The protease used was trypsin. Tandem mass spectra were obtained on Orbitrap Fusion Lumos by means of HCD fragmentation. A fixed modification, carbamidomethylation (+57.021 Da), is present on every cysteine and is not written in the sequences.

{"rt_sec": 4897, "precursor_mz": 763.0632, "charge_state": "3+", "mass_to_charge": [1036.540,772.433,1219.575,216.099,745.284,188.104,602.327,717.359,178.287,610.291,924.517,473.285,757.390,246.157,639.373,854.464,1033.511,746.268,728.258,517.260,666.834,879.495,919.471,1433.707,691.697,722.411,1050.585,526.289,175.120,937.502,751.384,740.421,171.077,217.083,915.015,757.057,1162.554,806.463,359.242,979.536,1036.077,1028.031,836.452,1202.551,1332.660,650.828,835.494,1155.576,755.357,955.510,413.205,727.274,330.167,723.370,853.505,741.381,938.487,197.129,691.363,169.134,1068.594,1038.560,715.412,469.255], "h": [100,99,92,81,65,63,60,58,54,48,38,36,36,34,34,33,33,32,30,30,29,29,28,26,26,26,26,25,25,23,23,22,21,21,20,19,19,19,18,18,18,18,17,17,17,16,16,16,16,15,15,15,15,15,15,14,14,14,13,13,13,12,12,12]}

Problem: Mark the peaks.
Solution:
175.120 → y_1
246.157 → y_2
359.242 → y_3
473.285 → y_4
602.327 → y_5
715.412 → y_6
772.433 → y_7
919.471 → y_8
1033.511 → y_9
517.260 → y_9^2
1162.554 → y_10
1219.575 → y_11
610.291 → y_11^2
1332.660 → y_12
666.834 → y_12^2
1433.707 → y_13
717.359 → y_13^2
938.487 → y_17^2
1036.540 → y_19^2
691.363 → y_19^3
216.099 → b_2
741.381 → b_7
854.464 → b_8
955.510 → b_9
1068.594 → b_10
1155.576 → y_11-CH4SO
1202.551 → y_11-NH3
1028.031 → y_19-NH3^2
723.370 → b_7-H2O
836.452 → b_8-H2O
937.502 → b_9-H2O
1050.585 → b_10-H2O
188.104 → a_2
757.057 → parent-H2O^3
757.390 → parent-NH3^3
169.134 → int. PV-CO
197.129 → int. PV
217.083 → int. SE
330.167 → int. SEL
413.205 → int. PVSE
526.289 → int. PVSEL
639.373 → int. PVSELI
691.697 → y_19^3 13C

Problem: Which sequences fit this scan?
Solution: NTPVSELITLGENM(ox)GLENLAR
Match probability: 0.99